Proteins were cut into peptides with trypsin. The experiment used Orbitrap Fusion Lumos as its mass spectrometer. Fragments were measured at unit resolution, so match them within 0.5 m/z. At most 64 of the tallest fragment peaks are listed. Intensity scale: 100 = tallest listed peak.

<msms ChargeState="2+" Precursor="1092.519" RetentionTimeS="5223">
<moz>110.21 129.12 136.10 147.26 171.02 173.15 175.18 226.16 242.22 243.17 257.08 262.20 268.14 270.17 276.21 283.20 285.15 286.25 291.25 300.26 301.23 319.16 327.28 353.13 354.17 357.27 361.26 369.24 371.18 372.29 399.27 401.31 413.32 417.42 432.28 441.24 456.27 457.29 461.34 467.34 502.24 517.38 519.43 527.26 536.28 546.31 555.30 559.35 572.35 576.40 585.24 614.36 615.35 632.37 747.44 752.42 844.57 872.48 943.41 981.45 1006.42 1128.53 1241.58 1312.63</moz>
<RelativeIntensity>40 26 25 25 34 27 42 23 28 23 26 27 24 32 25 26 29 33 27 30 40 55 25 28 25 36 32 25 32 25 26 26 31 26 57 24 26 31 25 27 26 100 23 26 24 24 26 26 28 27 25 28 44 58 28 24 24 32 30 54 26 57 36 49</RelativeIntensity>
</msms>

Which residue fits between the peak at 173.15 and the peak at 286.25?
They sit 113.10 apart, and that matches leucine or isoleucine (L/I) (residue mass 113.08).

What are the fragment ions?
y5 = 517.38, y6 = 632.37, y10 = 1128.53, y9 = 981.45, y12 = 1312.63, y6-NH3 = 615.35, y1 = 175.18, H immonium = 110.21, y11 = 1241.58, b3 = 286.25, b8 = 872.48, b5 = 457.29, b9 = 943.41, y3-H2O = 285.15, y7 = 747.44, b6 = 572.35, y6-H2O = 614.36, b2 = 173.15, y18 2+ = 1006.42, y4-NH3 = 399.27, b6-NH3 = 555.30, Y immonium = 136.10, b3-H2O = 268.14

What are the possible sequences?
TALGNDYHALFSFDDTLAGR
Certainty: 0.99